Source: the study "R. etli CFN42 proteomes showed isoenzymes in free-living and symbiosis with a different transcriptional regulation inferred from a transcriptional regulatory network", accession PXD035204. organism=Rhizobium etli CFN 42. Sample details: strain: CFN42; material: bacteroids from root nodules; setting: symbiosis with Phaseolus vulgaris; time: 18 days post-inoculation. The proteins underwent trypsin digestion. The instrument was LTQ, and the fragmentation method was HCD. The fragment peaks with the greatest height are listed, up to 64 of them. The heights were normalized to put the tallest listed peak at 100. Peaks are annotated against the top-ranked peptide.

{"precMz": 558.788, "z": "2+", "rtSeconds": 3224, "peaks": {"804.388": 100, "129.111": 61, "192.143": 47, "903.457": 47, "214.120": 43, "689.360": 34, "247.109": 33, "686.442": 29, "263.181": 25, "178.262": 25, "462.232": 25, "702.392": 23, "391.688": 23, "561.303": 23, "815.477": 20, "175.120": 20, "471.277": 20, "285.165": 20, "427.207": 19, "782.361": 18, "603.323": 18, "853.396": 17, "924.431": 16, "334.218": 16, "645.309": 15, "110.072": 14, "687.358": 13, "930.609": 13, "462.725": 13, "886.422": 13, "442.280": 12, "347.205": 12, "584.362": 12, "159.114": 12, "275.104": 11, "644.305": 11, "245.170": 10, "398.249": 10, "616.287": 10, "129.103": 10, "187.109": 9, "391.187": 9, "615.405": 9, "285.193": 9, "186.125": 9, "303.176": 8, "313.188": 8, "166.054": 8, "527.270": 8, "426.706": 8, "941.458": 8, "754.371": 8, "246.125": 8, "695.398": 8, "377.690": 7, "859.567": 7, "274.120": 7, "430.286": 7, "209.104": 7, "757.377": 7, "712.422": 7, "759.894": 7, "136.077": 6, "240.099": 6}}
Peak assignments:
804.39	y7
903.46	y8
214.12	b3
689.36	y6
462.23	y4
561.30	y5
175.12	y1
347.21	y3
285.19	a4
186.13	a3
313.19	b4
Match: GGVVDQVDATR
Assignment confidence: very high, 99%
Modified residues: none
Chemical formula: C45H77N15O18
Matched intensity: 30%
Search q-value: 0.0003
Taxon: Rhizobium etli
Precursor neutral mass: 1115.561 Da
Order not fixed by the main ion series: G1-V3, A9-T10